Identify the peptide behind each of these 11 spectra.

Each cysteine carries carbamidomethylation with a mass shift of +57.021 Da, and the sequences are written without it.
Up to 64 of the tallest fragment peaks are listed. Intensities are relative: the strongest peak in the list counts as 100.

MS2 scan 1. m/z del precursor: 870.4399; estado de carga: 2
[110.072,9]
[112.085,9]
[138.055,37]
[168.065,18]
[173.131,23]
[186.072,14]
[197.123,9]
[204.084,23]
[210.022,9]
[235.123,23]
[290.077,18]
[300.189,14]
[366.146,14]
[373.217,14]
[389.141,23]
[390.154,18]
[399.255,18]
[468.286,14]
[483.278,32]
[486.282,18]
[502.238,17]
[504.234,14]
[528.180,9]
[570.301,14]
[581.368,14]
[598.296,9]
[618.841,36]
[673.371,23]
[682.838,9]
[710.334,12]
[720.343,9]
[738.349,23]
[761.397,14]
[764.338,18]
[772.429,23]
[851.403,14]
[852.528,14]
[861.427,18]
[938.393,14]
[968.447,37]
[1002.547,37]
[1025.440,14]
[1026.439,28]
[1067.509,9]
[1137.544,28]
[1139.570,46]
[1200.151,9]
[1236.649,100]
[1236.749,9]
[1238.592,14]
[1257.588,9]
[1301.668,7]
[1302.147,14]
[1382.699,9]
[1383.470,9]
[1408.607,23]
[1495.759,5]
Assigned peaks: 373.217: y3 +PTR, 673.371: y6 +TAQ, 772.429: y7 +V, 1002.547: y9 +MV, 570.301: y10^2 +H, 1236.649: y11 +P, 618.841: y11^2, 504.234: b5, 738.349: b7 +PH, 968.447: b9 +MV, 1067.509: b10 +V, 720.343: b7-H2O, 173.131: a2, 861.427: precursor-H2O^2, 300.189: int(VVT), 110.072: imm H, 112.085: imm R-NH3
Sequence: SLSSEPHMVVTAQPTR
Match probability: 90%
Mods: none
Backbone bonds with an ion: 6 of 15
Organism: Sus scrofa
Precursor neutral mass: 1738.865 Da

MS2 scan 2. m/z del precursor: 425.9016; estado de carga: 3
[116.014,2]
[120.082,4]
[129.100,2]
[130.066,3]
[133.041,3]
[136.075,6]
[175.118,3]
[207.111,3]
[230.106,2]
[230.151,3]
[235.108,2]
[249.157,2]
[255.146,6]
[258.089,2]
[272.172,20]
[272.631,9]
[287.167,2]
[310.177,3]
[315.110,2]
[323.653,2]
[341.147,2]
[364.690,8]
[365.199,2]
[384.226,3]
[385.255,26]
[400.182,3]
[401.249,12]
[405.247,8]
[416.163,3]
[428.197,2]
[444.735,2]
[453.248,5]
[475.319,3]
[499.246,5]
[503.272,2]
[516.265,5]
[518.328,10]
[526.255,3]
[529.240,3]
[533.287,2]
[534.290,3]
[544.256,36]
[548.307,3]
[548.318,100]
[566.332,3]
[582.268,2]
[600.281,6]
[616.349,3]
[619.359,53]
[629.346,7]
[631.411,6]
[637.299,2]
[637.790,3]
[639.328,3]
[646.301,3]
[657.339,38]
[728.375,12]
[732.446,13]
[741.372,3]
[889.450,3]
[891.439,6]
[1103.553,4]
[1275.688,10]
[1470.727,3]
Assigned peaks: 175.118: y1 +R, 272.172: y2 +P, 385.255: y3 +L, 548.318: y4 +Y, 619.359: y5 +A, 310.177: y5^2, 732.446: y6 +L, 230.151: b2 +KT, 287.167: b3 +G, 384.226: b4 +P, 544.256: b5 +C, 272.631: b5^2, 657.339: b6 +L, 728.375: b7 +A, 364.690: b7^2, 891.439: b8 +Y, 255.146: y2-NH3, 639.328: b6-H2O, 629.346: a6, 1275.688: precursor, 207.111: int(AY-CO), 235.108: int(AY), 258.089: int(PC), 315.110: int(GPC), 416.163: int(TGPC), 428.197: int(GPCL), 133.041: imm C(cam), 136.075: imm Y
Sequence: KTGPCLAYLPR
Match probability: 99%
Mods: only the fixed ones
Backbone bonds with an ion: 9 of 10
Precursor neutral mass: 1274.683 Da

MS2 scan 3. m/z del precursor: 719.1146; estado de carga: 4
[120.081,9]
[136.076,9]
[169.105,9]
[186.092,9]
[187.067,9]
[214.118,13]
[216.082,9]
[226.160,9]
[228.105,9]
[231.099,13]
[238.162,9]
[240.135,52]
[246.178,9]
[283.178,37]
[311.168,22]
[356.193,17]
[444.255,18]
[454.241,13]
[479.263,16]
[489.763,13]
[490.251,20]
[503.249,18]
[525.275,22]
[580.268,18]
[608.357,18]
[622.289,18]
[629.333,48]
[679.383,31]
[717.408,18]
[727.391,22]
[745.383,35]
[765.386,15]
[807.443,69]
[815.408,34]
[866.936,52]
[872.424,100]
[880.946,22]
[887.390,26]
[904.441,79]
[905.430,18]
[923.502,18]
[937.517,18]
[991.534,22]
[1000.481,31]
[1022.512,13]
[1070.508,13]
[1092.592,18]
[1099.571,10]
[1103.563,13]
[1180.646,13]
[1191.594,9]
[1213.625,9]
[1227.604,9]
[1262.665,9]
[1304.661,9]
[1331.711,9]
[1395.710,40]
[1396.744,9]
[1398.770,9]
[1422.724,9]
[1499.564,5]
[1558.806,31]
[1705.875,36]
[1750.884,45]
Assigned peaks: 444.255: y4, 629.333: y6 +GQ, 815.408: y8 +GE, 872.424: y9 +G, 1000.481: y10 +Q, 1180.646: b11, 880.946: b16^2, 356.193: y3-NH3, 214.118: y4-NH3^2, 765.386: b14-H2O^2, 136.076: imm Y
Sequence: AGIPKEEVKEVYM[+15.9949]GNVLQGGEGQAPTR
Match probability: 90%
Mods: oxidation on M13
Backbone bonds with an ion: 7 of 26
Organism: Sus scrofa
Precursor neutral mass: 2872.429 Da

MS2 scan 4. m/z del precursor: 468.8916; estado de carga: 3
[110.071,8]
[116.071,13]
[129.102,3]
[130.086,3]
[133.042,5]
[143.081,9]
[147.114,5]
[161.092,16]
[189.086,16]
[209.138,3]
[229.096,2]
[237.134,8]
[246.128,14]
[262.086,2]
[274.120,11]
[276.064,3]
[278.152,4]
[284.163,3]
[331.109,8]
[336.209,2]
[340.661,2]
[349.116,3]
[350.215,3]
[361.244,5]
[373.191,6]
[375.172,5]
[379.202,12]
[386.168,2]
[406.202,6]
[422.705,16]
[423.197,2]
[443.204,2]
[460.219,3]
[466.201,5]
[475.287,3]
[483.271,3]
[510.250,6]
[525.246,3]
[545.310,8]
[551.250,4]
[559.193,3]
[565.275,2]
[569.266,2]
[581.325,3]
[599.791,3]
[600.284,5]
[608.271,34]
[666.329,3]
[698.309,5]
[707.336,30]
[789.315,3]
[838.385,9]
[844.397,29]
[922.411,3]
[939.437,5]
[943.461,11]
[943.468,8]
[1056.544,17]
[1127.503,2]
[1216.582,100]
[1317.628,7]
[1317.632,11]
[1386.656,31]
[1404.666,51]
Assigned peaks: 147.114: y1 +K, 278.152: y2 +M, 379.202: y3 +T, 551.250: y5 +GD, 608.271: y6 +G, 707.336: y7 +V, 844.397: y8 +H, 422.705: y8^2, 943.468: y9 +V, 1056.544: y10 +L, 1216.582: y11 +C, 406.202: y11^3, 1317.628: y12 +T, 189.086: b2 +ST, 349.116: b3 +C, 1127.503: b11, 129.102: y1-H2O, 130.086: y1-NH3, 599.791: y11-H2O^2, 600.284: y11-NH3^2, 331.109: b3-H2O, 340.661: b6-H2O^2, 161.092: a2, 1404.666: precursor, 209.138: int(VH-CO), 237.134: int(VH), 246.128: int(CL-CO), 262.086: int(TC), 274.120: int(CL), 373.191: int(CLV), 375.172: int(TCL), 510.250: int(CLVH), 110.071: imm H, 133.042: imm C(cam)
Sequence: STCLVHVGGDTMK
Match probability: 99%
Mods: only the fixed ones
Backbone bonds with an ion: 11 of 12
Precursor neutral mass: 1403.653 Da

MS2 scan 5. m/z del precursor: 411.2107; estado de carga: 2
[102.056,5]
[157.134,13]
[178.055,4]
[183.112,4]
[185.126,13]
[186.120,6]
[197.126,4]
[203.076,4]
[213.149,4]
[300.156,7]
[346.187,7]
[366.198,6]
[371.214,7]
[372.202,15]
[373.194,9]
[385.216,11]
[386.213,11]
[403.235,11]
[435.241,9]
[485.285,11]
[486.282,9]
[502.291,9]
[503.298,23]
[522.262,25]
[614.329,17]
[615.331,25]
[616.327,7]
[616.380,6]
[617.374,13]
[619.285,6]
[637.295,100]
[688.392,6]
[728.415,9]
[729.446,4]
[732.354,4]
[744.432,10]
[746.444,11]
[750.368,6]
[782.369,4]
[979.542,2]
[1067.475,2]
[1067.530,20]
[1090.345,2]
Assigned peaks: 435.241: y3 +PYR, 522.262: y4 +S, 637.295: y5 +D, 750.368: y6 +L, 185.126: b2 +AL, 300.156: b3 +D, 619.285: y5-H2O, 732.354: y6-H2O, 157.134: a2
Sequence: ALDSPYR
Match probability: 95%
Mods: none
Backbone bonds with an ion: 4 of 6
Precursor neutral mass: 820.407 Da

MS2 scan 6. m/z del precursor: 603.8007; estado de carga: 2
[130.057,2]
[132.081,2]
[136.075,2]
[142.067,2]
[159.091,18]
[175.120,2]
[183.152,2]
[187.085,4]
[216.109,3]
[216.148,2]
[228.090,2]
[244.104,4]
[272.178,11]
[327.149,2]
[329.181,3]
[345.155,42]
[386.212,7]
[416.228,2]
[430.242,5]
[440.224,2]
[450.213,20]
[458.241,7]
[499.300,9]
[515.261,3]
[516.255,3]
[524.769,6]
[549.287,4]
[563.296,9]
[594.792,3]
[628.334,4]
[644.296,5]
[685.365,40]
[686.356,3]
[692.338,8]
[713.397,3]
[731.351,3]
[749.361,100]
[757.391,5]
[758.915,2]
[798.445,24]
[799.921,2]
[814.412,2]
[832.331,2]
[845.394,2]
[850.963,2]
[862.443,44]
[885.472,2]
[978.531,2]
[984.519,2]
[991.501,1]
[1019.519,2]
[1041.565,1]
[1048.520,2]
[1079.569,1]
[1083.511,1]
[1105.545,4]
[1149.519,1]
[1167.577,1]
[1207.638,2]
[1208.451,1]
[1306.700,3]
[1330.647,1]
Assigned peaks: 175.120: y1 +R, 450.213: y4 +GAM[+15.9949], 563.296: y5 +L, 692.338: y6 +E, 749.361: y7 +G, 862.443: y8 +I, 1048.520: y9 +W, 524.769: y9^2, 1105.545: y10 +G, 345.155: b3 +TGW, 458.241: b4 +I, 515.261: b5 +G, 644.296: b6 +E, 757.391: b7 +L, 814.412: b8 +G, 386.212: y4-CH4SO, 499.300: y5-CH4SO, 685.365: y7-CH4SO, 731.351: y7-H2O, 798.445: y8-CH4SO, 984.519: y9-CH4SO, 516.255: y9-NH3^2, 327.149: b3-H2O, 440.224: b4-H2O, 430.242: a4, 594.792: precursor-H2O^2, 159.091: imm W
Sequence: TGWIGELGAM[+15.9949]R
Match probability: 99%
Mods: oxidation on M10
Backbone bonds with an ion: 9 of 10
Organism: Sus scrofa
Precursor neutral mass: 1205.587 Da

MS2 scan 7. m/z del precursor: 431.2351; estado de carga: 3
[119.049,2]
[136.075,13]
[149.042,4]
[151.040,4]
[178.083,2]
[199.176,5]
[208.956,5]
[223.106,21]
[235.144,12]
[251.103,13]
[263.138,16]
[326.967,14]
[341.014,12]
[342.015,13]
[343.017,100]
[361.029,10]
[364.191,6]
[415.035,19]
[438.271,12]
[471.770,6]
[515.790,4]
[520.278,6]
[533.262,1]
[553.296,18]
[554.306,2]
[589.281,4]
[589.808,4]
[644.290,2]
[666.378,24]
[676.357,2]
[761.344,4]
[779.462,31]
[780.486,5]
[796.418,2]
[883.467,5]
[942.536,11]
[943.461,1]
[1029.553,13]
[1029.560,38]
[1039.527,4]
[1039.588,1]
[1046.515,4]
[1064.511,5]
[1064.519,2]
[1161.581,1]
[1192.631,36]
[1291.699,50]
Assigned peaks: 438.271: y3 +KYK, 553.296: y4 +D, 666.378: y5 +L, 779.462: y6 +L, 942.536: y7 +Y, 471.770: y7^2, 1029.560: y8 +S, 1192.631: y9 +Y, 263.138: b2 +VY, 235.144: a2, 1291.699: precursor, 520.278: int(LDKY), 136.075: imm Y
Sequence: VYSYLLDKYK
Match probability: 99%
Mods: none
Backbone bonds with an ion: 7 of 9
Precursor neutral mass: 1290.683 Da

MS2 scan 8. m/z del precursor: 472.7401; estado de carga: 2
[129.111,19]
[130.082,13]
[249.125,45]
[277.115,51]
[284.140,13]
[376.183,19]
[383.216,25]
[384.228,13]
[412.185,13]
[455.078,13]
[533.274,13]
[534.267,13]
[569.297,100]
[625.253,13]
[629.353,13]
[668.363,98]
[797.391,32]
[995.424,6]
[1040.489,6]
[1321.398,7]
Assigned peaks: 383.216: y3 +AHR, 569.297: y4 +W, 668.363: y5 +V, 797.391: y6 +E, 277.115: b2 +FE, 376.183: b3 +V, 249.125: a2
Sequence: FEVWAHR
Match probability: 99%
Mods: none
Backbone bonds with an ion: 4 of 6
Precursor neutral mass: 943.466 Da

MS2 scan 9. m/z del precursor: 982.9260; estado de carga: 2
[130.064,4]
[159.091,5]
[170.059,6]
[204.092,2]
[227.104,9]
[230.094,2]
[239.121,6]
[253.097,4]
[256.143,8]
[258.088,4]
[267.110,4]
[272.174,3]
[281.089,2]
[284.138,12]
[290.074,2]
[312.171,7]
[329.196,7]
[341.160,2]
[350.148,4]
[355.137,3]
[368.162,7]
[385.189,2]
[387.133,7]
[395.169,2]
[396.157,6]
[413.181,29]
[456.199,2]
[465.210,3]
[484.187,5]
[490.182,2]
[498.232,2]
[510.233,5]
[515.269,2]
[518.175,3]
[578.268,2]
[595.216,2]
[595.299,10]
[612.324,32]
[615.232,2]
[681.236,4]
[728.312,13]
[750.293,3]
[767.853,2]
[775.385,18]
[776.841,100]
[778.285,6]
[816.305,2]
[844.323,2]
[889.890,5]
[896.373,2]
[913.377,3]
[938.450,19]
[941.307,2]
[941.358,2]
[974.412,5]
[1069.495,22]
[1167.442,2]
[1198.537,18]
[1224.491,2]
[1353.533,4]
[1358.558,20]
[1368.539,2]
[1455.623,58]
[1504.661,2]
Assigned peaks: 272.174: y2 +PR, 329.196: y3 +G, 515.269: y4 +W, 612.324: y5 +P, 775.385: y6 +Y, 938.450: y7 +Y, 1069.495: y8 +M, 1198.537: y9 +E, 1358.558: y10 +C, 1455.623: y11 +P, 728.312: y11^2, 776.841: y12^2 +P, 889.890: y14^2 +PE, 284.138: b2 +WP, 413.181: b3 +E, 510.233: b4 +P, 896.373: b7 +PCE, 1353.533: b10 +MYY, 312.171: y3-NH3, 595.299: y5-NH3, 395.169: b3-H2O, 256.143: a2, 385.189: a3, 974.412: precursor-NH3^2, 227.104: int(PE), 230.094: int(PC-CO), 258.088: int(PC), 341.160: int(PWG), 387.133: int(PCE), 484.187: int(EPPC), 518.175: int(PCEM), 681.236: int(PCEMY), 778.285: int(PPCEMY), 159.091: imm W
Sequence: WPEPPCEMYYPWGPR
Match probability: 99%
Mods: only the fixed ones
Backbone bonds with an ion: 13 of 14
Precursor neutral mass: 1963.837 Da

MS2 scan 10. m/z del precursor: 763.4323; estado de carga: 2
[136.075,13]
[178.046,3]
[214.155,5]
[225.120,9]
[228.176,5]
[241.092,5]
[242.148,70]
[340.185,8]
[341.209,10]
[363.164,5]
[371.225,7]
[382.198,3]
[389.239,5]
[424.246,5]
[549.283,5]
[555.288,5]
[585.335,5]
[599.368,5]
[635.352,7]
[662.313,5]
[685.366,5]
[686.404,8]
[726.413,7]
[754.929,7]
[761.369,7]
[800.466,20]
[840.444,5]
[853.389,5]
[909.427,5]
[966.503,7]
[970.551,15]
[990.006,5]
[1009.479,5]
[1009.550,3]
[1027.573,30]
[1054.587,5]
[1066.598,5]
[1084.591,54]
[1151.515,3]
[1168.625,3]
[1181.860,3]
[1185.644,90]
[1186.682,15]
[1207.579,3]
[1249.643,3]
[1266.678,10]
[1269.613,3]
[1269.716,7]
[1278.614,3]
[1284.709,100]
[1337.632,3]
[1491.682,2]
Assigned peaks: 389.239: y3 +EIK, 599.368: y5 +PL, 686.404: y6 +S, 970.551: y9 +GIN, 1027.573: y10 +G, 1084.591: y11 +G, 1185.644: y12 +T, 1284.709: y13 +V, 242.148: b2 +LQ, 726.413: b8, 840.444: b9 +N, 1266.678: b13, 371.225: y3-H2O, 1009.550: y10-H2O, 1066.598: y11-H2O, 1168.625: y12-NH3, 225.120: b2-NH3, 424.246: b4-H2O, 1249.643: b13-NH3, 214.155: a2, 754.929: precursor-NH3^2, 340.185: int(PLE)
Sequence: LQVTGGGINSPLEIK
Match probability: 99%
Mods: none
Backbone bonds with an ion: 10 of 14
Precursor neutral mass: 1524.850 Da

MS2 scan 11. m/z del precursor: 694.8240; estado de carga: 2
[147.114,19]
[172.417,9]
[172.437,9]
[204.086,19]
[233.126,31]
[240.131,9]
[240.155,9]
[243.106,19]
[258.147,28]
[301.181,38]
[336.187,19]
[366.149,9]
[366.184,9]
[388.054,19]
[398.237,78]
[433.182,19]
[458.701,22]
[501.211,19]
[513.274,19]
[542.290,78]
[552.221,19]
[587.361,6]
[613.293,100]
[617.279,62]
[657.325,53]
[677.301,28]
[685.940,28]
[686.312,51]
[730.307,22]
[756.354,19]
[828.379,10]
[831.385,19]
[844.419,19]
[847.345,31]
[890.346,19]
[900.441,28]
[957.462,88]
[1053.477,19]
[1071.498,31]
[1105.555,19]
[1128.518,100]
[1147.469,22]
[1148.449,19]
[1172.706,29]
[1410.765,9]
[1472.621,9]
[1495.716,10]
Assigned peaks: 147.114: y1 +K, 398.237: y4 +PPG, 542.290: y6 +SG, 657.325: y7 +D, 900.441: y10 +GSV, 957.462: y11 +G, 1071.498: y12 +N, 1128.518: y13 +G, 613.293: y14^2 +P, 847.345: b9, 1053.477: y12-H2O, 233.126: a2, 686.312: precursor-NH3^2
Sequence: YPGNGGSVDSGPPGK
Match probability: 99%
Mods: none
Backbone bonds with an ion: 9 of 14
Precursor neutral mass: 1387.633 Da

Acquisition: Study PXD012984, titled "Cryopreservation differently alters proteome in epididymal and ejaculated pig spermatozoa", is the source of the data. The sample was obtained from Sus scrofa domesticus. Sample conditions: material: spermatozoa. Proteolysis: trypsin. For these measurements the instrument was TripleTOF 5600.